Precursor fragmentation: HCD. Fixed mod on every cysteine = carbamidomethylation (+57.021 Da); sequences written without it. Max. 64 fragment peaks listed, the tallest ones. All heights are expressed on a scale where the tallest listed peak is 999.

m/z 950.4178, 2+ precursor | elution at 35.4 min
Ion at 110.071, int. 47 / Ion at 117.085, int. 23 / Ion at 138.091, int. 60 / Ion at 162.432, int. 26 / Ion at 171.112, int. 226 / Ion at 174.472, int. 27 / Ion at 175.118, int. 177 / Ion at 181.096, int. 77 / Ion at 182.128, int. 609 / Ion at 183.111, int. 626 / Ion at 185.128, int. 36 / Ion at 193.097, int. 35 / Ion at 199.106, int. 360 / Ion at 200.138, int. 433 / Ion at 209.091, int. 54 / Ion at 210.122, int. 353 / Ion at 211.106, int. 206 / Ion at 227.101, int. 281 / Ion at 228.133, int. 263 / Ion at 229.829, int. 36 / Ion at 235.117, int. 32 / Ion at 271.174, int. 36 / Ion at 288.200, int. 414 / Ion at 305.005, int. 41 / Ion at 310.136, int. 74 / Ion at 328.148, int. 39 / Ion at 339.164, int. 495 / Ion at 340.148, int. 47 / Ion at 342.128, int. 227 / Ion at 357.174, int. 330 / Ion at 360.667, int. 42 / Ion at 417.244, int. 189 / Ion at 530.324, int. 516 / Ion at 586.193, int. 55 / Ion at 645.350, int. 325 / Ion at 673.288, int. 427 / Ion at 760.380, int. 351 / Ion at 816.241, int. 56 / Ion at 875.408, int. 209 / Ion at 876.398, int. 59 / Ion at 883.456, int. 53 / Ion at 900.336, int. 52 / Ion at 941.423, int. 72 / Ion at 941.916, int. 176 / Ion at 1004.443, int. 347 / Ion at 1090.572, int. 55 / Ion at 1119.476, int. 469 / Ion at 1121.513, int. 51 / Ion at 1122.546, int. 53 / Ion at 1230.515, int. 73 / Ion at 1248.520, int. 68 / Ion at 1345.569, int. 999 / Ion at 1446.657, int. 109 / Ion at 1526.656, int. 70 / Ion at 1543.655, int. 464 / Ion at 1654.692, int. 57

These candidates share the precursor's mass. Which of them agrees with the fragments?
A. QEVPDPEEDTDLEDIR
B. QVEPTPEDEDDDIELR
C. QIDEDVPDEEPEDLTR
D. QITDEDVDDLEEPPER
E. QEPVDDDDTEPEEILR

B, namely QVEPTPEDEDDDIELR. b and y ions matched: 6 for A, 15 for B, 3 for C, 1 for D and 3 for E.

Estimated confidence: high
Peaks accounted for:
  175.118 y1+ +R
  288.200 y2+ +L
  417.244 y3+ +E
  530.324 y4+ +I
  645.350 y5+ +D
  760.380 y6+ +D
  875.408 y7+ +D
  1004.443 y8+ +E
  1119.476 y9+ +D
  1248.520 y10+ +E
  1345.569 y11+ +P
  673.288 y11++
  1543.655 y13+ +PT
  228.133 b2+ +QV
  357.174 b3+ +E
  271.174 y2-NH3+
  1230.515 y10-H2O+
  1526.656 y13-NH3+
  1654.692 y14-H2O+
  210.122 b2-H2O+
  211.106 b2-NH3+
  339.164 b3-H2O+
  340.148 b3-NH3+
  200.138 a2+
  941.423 precursor-H2O++
  941.916 precursor-NH3++
  171.112 internal-PT-CO
  181.096 internal-PT-H2O
  199.106 internal-PT
  209.091 internal-EP-H2O
  227.101 internal-EP
  310.136 internal-EPT-H2O
  328.148 internal-EPT
  342.128 internal-PED
  586.193 internal-PEDED